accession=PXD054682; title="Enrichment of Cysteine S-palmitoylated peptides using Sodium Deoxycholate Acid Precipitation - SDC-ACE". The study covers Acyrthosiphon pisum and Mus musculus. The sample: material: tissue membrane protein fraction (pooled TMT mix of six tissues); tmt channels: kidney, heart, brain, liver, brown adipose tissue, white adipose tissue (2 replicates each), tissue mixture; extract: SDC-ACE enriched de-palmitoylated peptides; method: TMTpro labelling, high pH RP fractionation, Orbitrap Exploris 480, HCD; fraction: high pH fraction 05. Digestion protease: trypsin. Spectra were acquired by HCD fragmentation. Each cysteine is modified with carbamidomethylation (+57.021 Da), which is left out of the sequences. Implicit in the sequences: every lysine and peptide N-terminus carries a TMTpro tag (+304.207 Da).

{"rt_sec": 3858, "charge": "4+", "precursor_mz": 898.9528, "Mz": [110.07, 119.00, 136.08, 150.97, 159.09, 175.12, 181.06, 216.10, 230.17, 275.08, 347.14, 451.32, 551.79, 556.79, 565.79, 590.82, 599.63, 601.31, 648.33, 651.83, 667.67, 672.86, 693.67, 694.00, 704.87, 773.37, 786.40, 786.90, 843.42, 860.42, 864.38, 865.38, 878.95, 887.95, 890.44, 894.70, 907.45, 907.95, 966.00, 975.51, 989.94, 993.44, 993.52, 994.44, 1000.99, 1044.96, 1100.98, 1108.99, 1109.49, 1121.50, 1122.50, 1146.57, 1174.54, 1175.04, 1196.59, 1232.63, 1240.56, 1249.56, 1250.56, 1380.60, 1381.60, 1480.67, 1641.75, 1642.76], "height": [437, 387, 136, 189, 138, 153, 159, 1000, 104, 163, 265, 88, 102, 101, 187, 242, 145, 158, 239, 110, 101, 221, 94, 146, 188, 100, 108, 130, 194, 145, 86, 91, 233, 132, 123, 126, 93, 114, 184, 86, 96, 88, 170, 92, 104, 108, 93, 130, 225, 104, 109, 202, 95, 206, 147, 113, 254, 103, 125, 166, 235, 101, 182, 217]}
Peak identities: y_1 at 451.32, y_9++ at 672.86, y_12++ at 887.95, y_14++ at 966.00, y_18++ at 1196.59, b_7 at 993.52, b_8++ at 565.79, b_9++ at 601.31, b_10++ at 651.83, b_14++ at 860.42, y_12-H2O++ at 878.95, b_7-H2O at 975.51, b_8-H2O++ at 556.79, b_12-H2O++ at 773.37, prec-NH3++++ at 894.70, internal AGS at 216.10, imm. H at 110.07, imm. Y at 136.08, imm. W at 159.09
Peptide candidates: {"VASEQSSHATCTVGVW[+15.9949]IDAGSRYETEK": 0.40, "other": 0.60}